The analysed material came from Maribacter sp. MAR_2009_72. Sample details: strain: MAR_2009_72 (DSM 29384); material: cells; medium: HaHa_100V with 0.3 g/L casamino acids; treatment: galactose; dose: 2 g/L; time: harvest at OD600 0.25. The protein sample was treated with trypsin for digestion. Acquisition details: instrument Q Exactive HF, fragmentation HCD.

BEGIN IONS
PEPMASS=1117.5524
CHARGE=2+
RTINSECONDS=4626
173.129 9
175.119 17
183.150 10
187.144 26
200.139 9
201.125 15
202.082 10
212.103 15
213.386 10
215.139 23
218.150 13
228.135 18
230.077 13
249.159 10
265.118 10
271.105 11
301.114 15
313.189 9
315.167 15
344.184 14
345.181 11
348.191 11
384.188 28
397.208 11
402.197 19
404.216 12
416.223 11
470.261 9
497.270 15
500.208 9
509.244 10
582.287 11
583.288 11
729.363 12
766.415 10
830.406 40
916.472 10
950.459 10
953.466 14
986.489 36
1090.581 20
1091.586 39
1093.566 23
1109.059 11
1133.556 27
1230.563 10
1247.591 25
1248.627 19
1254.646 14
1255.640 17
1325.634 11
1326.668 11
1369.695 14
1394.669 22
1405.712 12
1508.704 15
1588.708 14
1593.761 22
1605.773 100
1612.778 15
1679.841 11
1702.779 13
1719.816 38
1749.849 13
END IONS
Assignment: LSNSINPNFNFGVTFNASYK
P(correct): 99%
Modifications: none | Chemical formula: C102H148N26O31 | Mass error: +4.4 ppm | Matched intensity: 49% | Cleavages seen: 14 of 19 | Observed mass: 2233.090 Da | Order not fixed by the main ion series: L1-S2, G12-V13, N16-A17, S18-K20
Fragment assignments:
- 173.129: a_2
- 200.139: int(IN-CO)
- 201.125: b_2
- 202.082: int(SN)
- 212.103: int(NP)
- 228.135: int(IN)
- 315.167: b_3
- 348.191: int(VTF)
- 384.188: b_4-H2O
- 397.208: y_3
- 402.197: b_4
- 497.270: b_5-H2O
- 582.287: y_5
- 729.363: y_6
- 830.406: y_7
- 986.489: y_9
- 1133.556: y_10
- 1230.563: y_11-NH3
- 1247.591: y_11
- 1394.669: y_12
- 1508.704: y_13
- 1605.773: y_14
- 1702.779: y_15-NH3
- 1719.816: y_15
- 1749.849: b_16-NH3